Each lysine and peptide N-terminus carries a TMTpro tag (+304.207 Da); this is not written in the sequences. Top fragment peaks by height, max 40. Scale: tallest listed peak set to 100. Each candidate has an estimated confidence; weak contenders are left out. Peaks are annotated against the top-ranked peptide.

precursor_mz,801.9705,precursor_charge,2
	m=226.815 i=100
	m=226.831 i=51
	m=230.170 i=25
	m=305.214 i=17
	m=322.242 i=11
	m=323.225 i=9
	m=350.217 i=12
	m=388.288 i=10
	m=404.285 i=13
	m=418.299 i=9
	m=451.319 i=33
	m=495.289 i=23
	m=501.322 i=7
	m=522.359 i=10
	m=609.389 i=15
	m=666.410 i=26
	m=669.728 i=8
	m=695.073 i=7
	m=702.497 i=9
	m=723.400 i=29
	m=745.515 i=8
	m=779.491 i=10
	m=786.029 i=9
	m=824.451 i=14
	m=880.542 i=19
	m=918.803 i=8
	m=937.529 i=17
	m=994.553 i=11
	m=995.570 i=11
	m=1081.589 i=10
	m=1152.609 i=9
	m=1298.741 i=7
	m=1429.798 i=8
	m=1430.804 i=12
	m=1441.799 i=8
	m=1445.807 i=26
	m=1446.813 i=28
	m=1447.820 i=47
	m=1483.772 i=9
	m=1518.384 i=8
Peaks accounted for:
  451.319 y1
  522.359 y2
  609.389 y3
  666.410 y4
  779.491 y5
  880.542 y6
  995.570 y7
  495.289 b1
  723.400 b3
  824.451 b4
  937.529 b5
  994.553 b6
  1081.589 b7
  305.214 intact tag
Candidate sequences:
1. W(+3.99)LDTLGSAK, highly likely, 90%
Modified residues: oxidation to kynurenine on W1; Elemental formula: C60[13C]14H121N13[15N]4O21; Error: -0.6 ppm; Bonds covered: 8 of 8; Observed mass: 1601.926 Da; Residues the ladder does not order: none

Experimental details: The protease used was trypsin. Data acquired on Orbitrap Fusion Lumos.